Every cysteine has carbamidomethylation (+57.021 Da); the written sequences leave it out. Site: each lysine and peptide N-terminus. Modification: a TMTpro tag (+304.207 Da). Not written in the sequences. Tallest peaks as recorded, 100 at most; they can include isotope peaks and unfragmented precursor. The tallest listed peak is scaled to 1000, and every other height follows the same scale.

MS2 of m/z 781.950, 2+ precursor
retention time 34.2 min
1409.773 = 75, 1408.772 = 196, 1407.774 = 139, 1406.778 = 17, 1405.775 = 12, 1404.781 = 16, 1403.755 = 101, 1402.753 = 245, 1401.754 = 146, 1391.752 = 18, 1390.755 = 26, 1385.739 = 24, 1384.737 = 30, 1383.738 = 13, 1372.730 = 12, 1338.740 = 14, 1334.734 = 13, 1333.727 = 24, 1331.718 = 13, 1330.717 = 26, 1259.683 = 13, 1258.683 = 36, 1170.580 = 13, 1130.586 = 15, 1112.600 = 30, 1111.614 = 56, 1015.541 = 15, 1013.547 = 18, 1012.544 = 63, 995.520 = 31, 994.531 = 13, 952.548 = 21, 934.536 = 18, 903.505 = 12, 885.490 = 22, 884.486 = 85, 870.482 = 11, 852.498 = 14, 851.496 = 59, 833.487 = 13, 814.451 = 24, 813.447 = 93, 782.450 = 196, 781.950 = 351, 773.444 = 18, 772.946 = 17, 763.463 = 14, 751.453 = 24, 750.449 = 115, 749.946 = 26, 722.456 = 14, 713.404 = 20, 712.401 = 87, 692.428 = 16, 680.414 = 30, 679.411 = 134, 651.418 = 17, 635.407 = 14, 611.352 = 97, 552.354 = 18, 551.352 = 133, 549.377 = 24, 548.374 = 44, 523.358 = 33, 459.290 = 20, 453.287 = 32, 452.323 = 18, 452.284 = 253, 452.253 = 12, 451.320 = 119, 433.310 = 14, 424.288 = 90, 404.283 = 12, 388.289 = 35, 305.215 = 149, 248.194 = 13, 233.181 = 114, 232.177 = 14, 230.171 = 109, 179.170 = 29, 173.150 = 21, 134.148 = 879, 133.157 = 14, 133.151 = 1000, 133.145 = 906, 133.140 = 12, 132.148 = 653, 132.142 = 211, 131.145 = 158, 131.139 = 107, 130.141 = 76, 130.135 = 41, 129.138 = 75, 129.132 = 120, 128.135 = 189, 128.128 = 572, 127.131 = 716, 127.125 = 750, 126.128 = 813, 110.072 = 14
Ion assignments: {"451.320": "y1", "611.352": "y2", "712.401": "y3", "813.447": "y4", "884.486": "y5", "1012.544": "y6", "1111.614": "y7", "452.284": "b1", "551.352": "b2", "679.411": "b3", "750.449": "b4", "851.496": "b5", "952.548": "b6", "433.310": "y1-H2O", "994.531": "y6-H2O", "995.520": "y6-NH3", "833.487": "b5-H2O", "934.536": "b6-H2O", "424.288": "a1", "523.358": "a2", "651.418": "a3", "722.456": "a4", "772.946": "parent-H2O²⁺", "781.950": "parent²⁺", "305.215": "tag ion", "126.128": "reporter", "127.125": "reporter", "127.131": "reporter", "128.128": "reporter", "128.135": "reporter", "129.132": "reporter", "129.138": "reporter", "130.135": "reporter", "130.141": "reporter", "131.139": "reporter", "131.145": "reporter", "132.142": "reporter", "132.148": "reporter", "133.140": "reporter", "133.145": "reporter", "133.151": "reporter", "133.157": "reporter", "134.148": "reporter", "452.323": "y1 M+1", "453.287": "b1 M+1", "552.354": "b2 M+1", "680.414": "b3 M+1", "713.404": "y3 M+1", "751.453": "b4 M+1", "773.444": "parent-H2O²⁺ M+1", "782.450": "parent²⁺ M+1", "814.451": "y4 M+1", "852.498": "b5 M+1", "885.490": "y5 M+1", "1013.547": "y6 M+1"}
Assignment: FVQATTCK - 99%
PTMs: only the fixed ones | Formula: C57[13C]14H117N13[15N]4O19S | Calculated mass: 1561.8783 Da | Bond coverage: 7 of 7 | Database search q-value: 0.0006 | Protein match: [F-actin]-monooxygenase MICAL3 (MICAL3, Q7RTP6) | Taxon: Homo sapiens | Precursor neutral mass: 1561.885 Da | Stretches of unproven order: none

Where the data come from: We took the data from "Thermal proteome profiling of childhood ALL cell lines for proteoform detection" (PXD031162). The sample derives from Homo sapiens. Cells heated 3 min at 8 temperatures (41–63 °C), freeze-thaw lysis, soluble fraction digested with Lys-C/trypsin, TMTpro 16-plex labeled (two cell lines per set), HiRIEF fractionation (pI 3-10), nanoLC C18 on Q Exactive HF, DDA top5 HCD. Sample details: material: cells; health: childhood B cell precursor acute lymphoblastic leukemia; extract: soluble protein after heat treatment; fraction: 56. The protein sample was treated with trypsin for digestion. Measured on Q Exactive HF (HCD).